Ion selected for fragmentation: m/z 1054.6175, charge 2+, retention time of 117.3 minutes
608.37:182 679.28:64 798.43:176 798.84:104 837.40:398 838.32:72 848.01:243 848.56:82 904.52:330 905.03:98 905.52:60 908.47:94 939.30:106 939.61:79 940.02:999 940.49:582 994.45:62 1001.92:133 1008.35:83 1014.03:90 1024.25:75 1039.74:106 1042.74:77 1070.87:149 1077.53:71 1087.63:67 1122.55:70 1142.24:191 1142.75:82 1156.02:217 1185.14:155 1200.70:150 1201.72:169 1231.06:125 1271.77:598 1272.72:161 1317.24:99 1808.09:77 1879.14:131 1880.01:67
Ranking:
- (tmtpro)-LLAEQEVLAPQVVLAPGG	90%
Modifications: a TMTpro tag on the N-terminus; Matched intensity: 26%; Neutral mass: 2107.220 Da; Residues the ladder does not order: L1-V7, P10-L14, P16-G18
Interpreted peaks:
- 837.40: y9
- 838.32: y9 isotope
- 908.47: y10
- 1087.63: b7
- 1200.70: b8
- 1271.77: b9
- 1272.72: b9 isotope
- 1808.09: b14
- 1879.14: b15
- 1880.01: b15 isotope

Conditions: In terms of species, the sample is from Macaca mulatta. Experimental condition: run type: fraction series; material: seminal fluid; mixed conditions: pre-THC, moderate THC, heavy THC and post-discontinuation samples plus pooled reference. The proteins were cleaved with trypsin. Acquisition instrument: Orbitrap Fusion. Fragment m/z values are accurate only to about 0.5.